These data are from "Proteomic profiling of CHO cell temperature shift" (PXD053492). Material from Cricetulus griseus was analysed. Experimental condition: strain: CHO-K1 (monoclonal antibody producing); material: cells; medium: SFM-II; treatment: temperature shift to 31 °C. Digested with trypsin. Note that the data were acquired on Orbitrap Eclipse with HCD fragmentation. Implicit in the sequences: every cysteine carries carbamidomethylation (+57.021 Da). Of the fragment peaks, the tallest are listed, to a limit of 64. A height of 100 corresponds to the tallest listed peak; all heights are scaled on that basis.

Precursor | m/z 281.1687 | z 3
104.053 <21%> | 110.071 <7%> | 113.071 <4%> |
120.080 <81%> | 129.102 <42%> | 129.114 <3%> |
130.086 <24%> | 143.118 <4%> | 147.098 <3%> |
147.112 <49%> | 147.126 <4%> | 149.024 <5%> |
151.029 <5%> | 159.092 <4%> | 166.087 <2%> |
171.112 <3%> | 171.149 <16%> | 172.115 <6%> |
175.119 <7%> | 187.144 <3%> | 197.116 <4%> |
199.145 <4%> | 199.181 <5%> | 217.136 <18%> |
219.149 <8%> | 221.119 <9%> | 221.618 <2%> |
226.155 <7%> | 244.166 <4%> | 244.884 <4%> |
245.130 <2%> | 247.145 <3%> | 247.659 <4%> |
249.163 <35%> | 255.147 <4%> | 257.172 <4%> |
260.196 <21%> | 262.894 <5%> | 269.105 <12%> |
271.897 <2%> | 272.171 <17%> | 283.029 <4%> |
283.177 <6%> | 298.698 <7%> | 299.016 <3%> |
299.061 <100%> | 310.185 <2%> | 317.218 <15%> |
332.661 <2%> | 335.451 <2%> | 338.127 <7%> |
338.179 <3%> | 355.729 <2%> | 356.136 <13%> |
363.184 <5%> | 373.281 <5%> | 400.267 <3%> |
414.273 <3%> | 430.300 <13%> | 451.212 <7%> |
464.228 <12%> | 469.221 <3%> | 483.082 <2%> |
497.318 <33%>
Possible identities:
- MHSLLIK 99%
Calculated mass: 840.4891 Da
Error: -5.8 ppm
Bond coverage: 6 of 6
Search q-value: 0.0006
From protein: Coatomer subunit alpha (Copa, G3H7Y0)
Taxon: Cricetulus griseus
Residues the ladder does not order: none
Fragment matches:
104.053 <21%> imm(M) | 110.071 <7%> imm(H) | 113.071 <4%> ? |
120.080 <81%> ? | 129.102 <42%> y1-H2O | 129.114 <3%> ? |
130.086 <24%> y1-NH3 | 143.118 <4%> ? | 147.098 <3%> ? |
147.112 <49%> y1 | 147.126 <4%> ? | 149.024 <5%> ? |
151.029 <5%> ? | 159.092 <4%> ? | 166.087 <2%> ? |
171.112 <3%> ? | 171.149 <16%> ? | 172.115 <6%> ? |
175.119 <7%> ? | 187.144 <3%> y3(2+) | 197.116 <4%> ? |
199.145 <4%> ? | 199.181 <5%> ? | 217.136 <18%> ? |
219.149 <8%> ? | 221.119 <9%> ? | 221.618 <2%> ? |
226.155 <7%> ? | 244.166 <4%> ? | 244.884 <4%> ? |
245.130 <2%> ? | 247.145 <3%> ? | 247.659 <4%> ? |
249.163 <35%> ? | 255.147 <4%> ? | 257.172 <4%> ? |
260.196 <21%> y2 | 262.894 <5%> ? | 269.105 <12%> b2 |
271.897 <2%> ? | 272.171 <17%> ? | 283.029 <4%> ? |
283.177 <6%> ? | 298.698 <7%> ? | 299.016 <3%> ? |
299.061 <100%> ? | 310.185 <2%> ? | 317.218 <15%> ? |
332.661 <2%> ? | 335.451 <2%> ? | 338.127 <7%> b3-H2O |
338.179 <3%> HSL internal | 355.729 <2%> y6(2+) | 356.136 <13%> b3 |
363.184 <5%> ? | 373.281 <5%> y3 | 400.267 <3%> ? |
414.273 <3%> ? | 430.300 <13%> ? | 451.212 <7%> b4-H2O |
464.228 <12%> ? | 469.221 <3%> b4 | 483.082 <2%> ? |
497.318 <33%> ?